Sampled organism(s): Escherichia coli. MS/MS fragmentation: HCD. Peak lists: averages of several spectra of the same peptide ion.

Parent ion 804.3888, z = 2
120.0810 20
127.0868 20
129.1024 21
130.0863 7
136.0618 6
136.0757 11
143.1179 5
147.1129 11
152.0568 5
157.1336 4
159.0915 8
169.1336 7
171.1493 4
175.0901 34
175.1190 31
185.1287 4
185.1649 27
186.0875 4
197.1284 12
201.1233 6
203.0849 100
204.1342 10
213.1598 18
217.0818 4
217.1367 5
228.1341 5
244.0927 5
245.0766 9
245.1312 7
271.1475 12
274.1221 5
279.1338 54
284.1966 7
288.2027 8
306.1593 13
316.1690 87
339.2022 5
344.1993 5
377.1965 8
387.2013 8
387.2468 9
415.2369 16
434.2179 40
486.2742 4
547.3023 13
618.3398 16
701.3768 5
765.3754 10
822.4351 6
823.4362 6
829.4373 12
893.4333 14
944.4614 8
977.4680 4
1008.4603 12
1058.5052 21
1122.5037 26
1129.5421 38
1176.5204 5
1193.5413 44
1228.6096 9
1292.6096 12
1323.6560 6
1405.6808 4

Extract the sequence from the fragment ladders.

With m/z 804.3888 and charge 2+, the precursor has a neutral mass of 1606.763 Da.

y ions in order from the C-terminus, measured from water plus a proton (19.018):
y1 175.1190: +156.1012 = R
y2 306.1593: +131.0403 = M
y3 377.1965: +71.0372 = A
y4 434.2179: +57.0214 = G
y5 547.3023: +113.0844 = L/I
y6 618.3398: +71.0375 = A
y7 765.3754: +147.0356 = M(+15.99)
y8 893.4333: +128.0579 = Q
y9 1008.4603: +115.0270 = D
y10 1122.5037: +114.0434 = N
y11 1193.5413: +71.0376 = A
y12 1292.6096: +99.0683 = V
y13 1405.6808: +113.0712 = L/I
Delta (MH+ - last y): 202.09 = tentatively A + M, or C + V, or T + T, order unknown

Series: b; read from: N-terminus; start: a proton (1.007):
b2 203.0849: +202.0776 = tentatively A + M, or C + V, or D + S, or T + T, order unknown
b3 316.1690: +113.0841 = L/I
b4 415.2369: +99.0679 = V
b5 486.2742: +71.0373 = A

These steps get as far as [202.0776 Da]LVANDQM[+15.9949]ALGAMR, leaving the gaps open. Read L as L or I.

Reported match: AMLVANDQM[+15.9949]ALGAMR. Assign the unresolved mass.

- AM: calculated 202.078, observed 202.0776
The peptide's calculated mass is 1606.763 Da.

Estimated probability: 99%
Peak labels: int. AL-CO = 157.13 | a2+ = 175.09 | y1+ = 175.12 | int. AL = 185.13 | int. LV-CO = 185.16 | int. AN = 186.09 | b2+ = 203.08 | int. LV = 213.16 | int. ML-CO = 217.14 | int. DQ = 244.09 | int. ML = 245.13 | int. LVA = 284.20 | y2+ = 306.16 | b3+ = 316.17 | int. MLV = 344.20 | y3+ = 377.20 | a4+ = 387.25 | b4+ = 415.24 | y4+ = 434.22 | b5+ = 486.27 | y5+ = 547.30 | y6+ = 618.34 | y7-CH4SO+ = 701.38 | y7+ = 765.38 | y8-CH4SO+ = 829.44 | y8+ = 893.43 | y9-CH4SO+ = 944.46 | y9+ = 1008.46 | y10-CH4SO+ = 1058.51 | y10+ = 1122.50 | y11-CH4SO+ = 1129.54 | y11-NH3+ = 1176.52 | y11+ = 1193.54 | y12-CH4SO+ = 1228.61 | y12+ = 1292.61 | y13+ = 1405.68